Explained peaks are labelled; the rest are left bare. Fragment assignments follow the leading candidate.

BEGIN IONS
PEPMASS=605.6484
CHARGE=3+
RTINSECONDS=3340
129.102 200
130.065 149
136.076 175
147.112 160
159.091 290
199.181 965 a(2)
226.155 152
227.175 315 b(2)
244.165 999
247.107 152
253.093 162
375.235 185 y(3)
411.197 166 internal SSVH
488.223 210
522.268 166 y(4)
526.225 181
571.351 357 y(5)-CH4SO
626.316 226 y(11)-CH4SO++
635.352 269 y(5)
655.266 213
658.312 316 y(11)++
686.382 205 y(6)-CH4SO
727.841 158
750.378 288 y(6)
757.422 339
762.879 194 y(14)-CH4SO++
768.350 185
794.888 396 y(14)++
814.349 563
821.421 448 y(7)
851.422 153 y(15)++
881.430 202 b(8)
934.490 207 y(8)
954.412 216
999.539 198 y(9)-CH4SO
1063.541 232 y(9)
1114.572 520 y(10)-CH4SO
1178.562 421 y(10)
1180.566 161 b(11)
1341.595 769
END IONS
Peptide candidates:
* ILSSVHDEIADLM[Oxidation]ISR	99%
PTMs: oxidation on M13
Theoretical neutral mass: 1813.9244 Da
Mass error: -0.6 ppm
Share of listed intensity explained: 56%
Bond coverage: 11 of 15
Measured neutral mass: 1813.923 Da
Residues whose order the peaks leave open: S3-V5, I14-R16

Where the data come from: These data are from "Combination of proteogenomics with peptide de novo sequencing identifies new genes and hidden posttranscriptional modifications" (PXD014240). The material is from Sordaria macrospora. The sample: strain: R19027 (wild type); genotype: wild type; genome: PRJNA391581; material: mycelium; time: 7 days; medium: BMM liquid medium; method: trypsin digestion, pH 8. The peptides result from digestion with trypsin.